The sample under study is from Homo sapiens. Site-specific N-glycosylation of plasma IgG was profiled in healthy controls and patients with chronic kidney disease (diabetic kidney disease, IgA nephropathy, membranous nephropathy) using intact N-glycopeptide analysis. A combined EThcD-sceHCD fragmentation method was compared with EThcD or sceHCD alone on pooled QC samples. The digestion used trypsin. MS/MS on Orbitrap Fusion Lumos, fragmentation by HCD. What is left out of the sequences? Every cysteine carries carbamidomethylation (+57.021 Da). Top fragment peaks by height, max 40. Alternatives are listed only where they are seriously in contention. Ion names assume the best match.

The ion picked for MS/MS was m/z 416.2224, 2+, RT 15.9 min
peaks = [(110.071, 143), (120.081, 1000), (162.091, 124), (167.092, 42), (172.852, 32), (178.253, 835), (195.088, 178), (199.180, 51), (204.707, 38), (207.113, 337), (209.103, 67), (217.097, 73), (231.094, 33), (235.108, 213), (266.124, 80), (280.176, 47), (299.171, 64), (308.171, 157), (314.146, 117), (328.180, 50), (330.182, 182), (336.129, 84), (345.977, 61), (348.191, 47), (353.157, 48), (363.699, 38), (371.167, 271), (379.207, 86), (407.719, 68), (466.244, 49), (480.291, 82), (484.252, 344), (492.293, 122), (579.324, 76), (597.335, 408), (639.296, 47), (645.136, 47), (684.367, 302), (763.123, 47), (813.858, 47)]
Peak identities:
314.146	y3
371.167	y4
484.252	y5
597.335	y6
299.171	y6^2
684.367	y7
235.108	b2
348.191	b3
328.180	b6^2
363.699	b7^2
353.157	y4-18
466.244	y5-18
579.324	y6-18
217.097	b2-18
330.182	b3-18
207.113	a2
167.092	GH-28 internal
195.088	GH internal
209.103	HA internal
266.124	GHA internal
308.171	LGH internal
379.207	LGHA internal
110.071	immonium H
120.081	immonium F
Candidates, best first: {"FSLLGHAS": "confident"}
Calculated mass: 830.4287 Da
Mass error: +1.9 ppm
Matched intensity: 71%
Bond coverage: 7 of 7
Precursor neutral mass: 830.430 Da